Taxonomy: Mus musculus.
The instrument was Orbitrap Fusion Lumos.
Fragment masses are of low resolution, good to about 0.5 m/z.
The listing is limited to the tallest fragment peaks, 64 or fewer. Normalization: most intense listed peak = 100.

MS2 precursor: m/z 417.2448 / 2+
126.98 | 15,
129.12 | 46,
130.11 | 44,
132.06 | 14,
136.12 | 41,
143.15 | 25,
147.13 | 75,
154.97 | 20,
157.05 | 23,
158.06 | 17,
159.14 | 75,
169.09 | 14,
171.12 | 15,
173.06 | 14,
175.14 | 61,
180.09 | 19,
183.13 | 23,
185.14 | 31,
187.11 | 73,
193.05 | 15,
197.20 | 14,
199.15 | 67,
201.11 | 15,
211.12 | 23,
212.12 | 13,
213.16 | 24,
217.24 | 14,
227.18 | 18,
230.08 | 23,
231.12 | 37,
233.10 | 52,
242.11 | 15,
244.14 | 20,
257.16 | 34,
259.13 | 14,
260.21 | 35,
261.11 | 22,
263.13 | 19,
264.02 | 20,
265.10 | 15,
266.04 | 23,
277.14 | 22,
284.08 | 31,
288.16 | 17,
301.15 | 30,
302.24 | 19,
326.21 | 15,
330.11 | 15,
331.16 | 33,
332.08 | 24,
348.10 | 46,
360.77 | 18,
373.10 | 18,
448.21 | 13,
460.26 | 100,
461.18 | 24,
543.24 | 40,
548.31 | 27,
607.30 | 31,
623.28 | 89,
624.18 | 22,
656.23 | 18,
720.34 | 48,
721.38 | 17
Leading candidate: LLM[Oxidation]EALK
Estimated confidence: moderate, 75%
Competing matches: LLM[Oxidation]EAIK [very low, 20%]
Assigned peaks (top candidate): 129.12 y_1-H2O, 147.13 y_1, 199.15 a_2, 227.18 b_2, 231.12 y_4++, 260.21 y_2, 331.16 y_3, 360.77 y_6++, 460.26 y_4, 461.18 y_4 isotope, 607.30 y_5, 720.34 y_6, 721.38 y_6 isotope